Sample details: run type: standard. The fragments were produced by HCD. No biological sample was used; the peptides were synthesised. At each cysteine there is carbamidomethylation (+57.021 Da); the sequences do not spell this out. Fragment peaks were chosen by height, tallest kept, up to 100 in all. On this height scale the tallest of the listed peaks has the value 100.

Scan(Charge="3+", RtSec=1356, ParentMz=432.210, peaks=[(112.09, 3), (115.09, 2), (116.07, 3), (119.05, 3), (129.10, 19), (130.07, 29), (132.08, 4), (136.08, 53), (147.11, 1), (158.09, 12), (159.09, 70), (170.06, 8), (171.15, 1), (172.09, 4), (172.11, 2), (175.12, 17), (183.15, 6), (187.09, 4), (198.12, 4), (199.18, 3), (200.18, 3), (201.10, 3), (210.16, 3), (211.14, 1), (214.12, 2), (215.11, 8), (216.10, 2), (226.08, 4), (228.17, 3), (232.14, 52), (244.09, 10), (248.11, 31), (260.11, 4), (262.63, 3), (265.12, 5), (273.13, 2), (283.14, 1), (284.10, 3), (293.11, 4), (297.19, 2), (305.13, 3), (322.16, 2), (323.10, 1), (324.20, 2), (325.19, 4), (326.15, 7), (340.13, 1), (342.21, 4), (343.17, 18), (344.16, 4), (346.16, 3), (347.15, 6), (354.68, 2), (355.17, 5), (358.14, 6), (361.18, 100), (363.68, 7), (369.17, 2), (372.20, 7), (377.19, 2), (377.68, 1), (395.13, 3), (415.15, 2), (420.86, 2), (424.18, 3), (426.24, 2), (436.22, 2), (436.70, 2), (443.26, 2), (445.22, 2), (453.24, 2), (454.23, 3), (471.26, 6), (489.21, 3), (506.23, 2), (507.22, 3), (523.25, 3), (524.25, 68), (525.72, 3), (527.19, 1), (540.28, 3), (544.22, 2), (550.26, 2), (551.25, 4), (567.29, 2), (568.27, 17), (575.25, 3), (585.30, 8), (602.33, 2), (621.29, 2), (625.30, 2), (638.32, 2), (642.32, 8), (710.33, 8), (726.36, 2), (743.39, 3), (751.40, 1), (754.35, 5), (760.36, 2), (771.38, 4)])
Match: KVNENWYEGR, probability 0.99
Modified residues: none
Elemental formula: C57H83N17O18
Theoretical neutral mass: 1293.6102 Da
Matched intensity: 71%
Bond coverage: 8 of 9
Neutral mass: 1293.608 Da
Fragment matches:
* 112.09 = Imm-R-NH3
* 136.08 = Imm-Y
* 158.09 = y1-NH3
* 159.09 = Imm-W
* 172.09 = y3-H2O^2+
* 175.12 = y1
* 200.18 = a2
* 210.16 = b2-H2O
* 211.14 = b2-NH3
* 214.12 = internal VN
* 215.11 = y2-NH3
* 216.10 = internal NE-CO
* 226.08 = internal NE-H2O
* 228.17 = b2
* 232.14 = y2
* 244.09 = internal NE
* 262.63 = y4^2+
* 265.12 = internal YE-CO
* 293.11 = internal YE
* 324.20 = b3-H2O
* 325.19 = b3-NH3
* 340.13 = internal NEN-H2O
* 342.21 = b3
* 343.17 = y3-H2O
* 344.16 = y3-NH3
* 347.15 = y5-NH3^2+
* 358.14 = internal NEN
* 361.18 = y3
* 377.19 = b6-H2O^2+
* 377.68 = b6-NH3^2+
* 443.26 = a4
* 453.24 = b4-H2O
* 454.23 = b4-NH3
* 471.26 = b4
* 506.23 = y4-H2O
* 507.22 = y4-NH3
* 524.25 = y4
* 525.72 = y8-NH3^2+
* 544.22 = internal NENW
* 567.29 = b5-H2O
* 568.27 = b5-NH3
* 575.25 = y9-NH3^2+
* 585.30 = b5
* 710.33 = y5
* 743.39 = a6
* 754.35 = b6-NH3
* 771.38 = b6